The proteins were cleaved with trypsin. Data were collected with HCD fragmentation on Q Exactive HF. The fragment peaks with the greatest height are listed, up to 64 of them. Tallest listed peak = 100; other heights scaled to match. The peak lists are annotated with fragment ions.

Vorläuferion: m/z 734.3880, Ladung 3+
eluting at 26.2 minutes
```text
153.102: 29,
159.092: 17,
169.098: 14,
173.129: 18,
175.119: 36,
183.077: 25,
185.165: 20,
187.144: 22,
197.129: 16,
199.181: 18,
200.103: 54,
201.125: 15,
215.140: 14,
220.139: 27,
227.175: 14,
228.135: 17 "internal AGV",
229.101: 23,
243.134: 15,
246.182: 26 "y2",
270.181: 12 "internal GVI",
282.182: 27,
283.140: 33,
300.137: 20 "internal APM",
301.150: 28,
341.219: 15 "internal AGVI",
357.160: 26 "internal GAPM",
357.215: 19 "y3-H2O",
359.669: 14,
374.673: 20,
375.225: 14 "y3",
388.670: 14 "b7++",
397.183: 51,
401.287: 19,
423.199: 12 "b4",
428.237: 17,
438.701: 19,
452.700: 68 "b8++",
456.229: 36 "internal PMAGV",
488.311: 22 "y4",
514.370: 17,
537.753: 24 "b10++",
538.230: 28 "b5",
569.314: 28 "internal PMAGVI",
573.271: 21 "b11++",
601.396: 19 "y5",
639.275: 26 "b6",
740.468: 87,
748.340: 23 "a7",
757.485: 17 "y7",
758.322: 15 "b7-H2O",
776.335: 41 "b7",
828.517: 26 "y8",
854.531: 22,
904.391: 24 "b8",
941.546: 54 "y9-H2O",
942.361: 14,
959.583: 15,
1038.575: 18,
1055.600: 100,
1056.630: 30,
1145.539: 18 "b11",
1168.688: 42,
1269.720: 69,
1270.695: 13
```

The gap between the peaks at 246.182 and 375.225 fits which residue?
The gap amounts to 129.043; the matching residue is glutamate (E) at residue mass 129.043.

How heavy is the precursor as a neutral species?
2200.142 Da, from (m/z − 1.00728) × 3.

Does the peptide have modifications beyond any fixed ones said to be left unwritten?
No.

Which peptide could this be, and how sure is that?
#1 ADVHDTHQIGAPMAGVIIEVK	0.99

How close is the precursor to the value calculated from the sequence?
Calculated m/z 734.3843 implies an error of +5.1 ppm.

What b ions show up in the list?
b4, b5, b6, b7, b8, b10 and b11.